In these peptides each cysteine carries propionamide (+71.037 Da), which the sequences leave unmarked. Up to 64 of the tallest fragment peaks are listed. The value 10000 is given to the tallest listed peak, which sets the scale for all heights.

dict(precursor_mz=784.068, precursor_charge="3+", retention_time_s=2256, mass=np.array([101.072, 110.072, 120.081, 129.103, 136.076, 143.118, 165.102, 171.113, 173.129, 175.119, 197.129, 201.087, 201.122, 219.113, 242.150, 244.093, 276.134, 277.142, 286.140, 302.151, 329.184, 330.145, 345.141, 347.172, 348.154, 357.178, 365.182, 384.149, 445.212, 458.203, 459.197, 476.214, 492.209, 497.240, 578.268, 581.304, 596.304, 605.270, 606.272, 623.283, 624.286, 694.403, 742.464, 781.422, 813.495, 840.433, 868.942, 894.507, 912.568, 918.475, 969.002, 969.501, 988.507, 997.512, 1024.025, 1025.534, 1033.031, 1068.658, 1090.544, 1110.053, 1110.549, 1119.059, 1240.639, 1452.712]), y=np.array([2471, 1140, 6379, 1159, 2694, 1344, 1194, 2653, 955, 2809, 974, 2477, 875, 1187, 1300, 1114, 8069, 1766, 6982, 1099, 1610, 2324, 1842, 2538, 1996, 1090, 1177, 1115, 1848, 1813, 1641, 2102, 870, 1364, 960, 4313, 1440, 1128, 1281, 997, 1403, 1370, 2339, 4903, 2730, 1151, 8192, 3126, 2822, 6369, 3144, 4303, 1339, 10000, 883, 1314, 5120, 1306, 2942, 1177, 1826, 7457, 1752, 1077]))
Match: IGDAGTVGARPDNTMLSLGVSYR (99%)
Modified residues: none
Calculated mass: 2349.1747 Da
Share of listed intensity explained: 60%
Bonds covered: 14 of 22
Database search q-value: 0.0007
Precursor neutral mass: 2349.182 Da
Residues the ladder does not order: A9-R10, P11-D12, N13-M15, S17-L18, G19-Y22
What each peak is: imm(Y) (136.076), a2 (143.118), b2 (171.113), TV-CO internal (173.129), y1 (175.119), TV internal (201.122), GDA internal (244.093), b3 (286.140), a4 (329.184), DAGT internal (345.141), b4 (357.178), b6-H2O (497.240), y5 (581.304), b7-H2O (596.304), y7 (781.422), y15²⁺ (840.433), y16²⁺ (868.942), y8 (894.507), y17²⁺ (918.475), y18²⁺ (969.002), y18²⁺ M+1 (969.501), y19-H2O²⁺ (988.507), y19²⁺ (997.512), y20-H2O²⁺ (1024.025), y20²⁺ (1033.031), y21²⁺ (1090.544), y22-H2O²⁺ (1110.053), b12 (1110.549), y22²⁺ (1119.059), y11 (1240.639), y13 (1452.712)

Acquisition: The digestion used trypsin. Spectra were acquired on Q Exactive.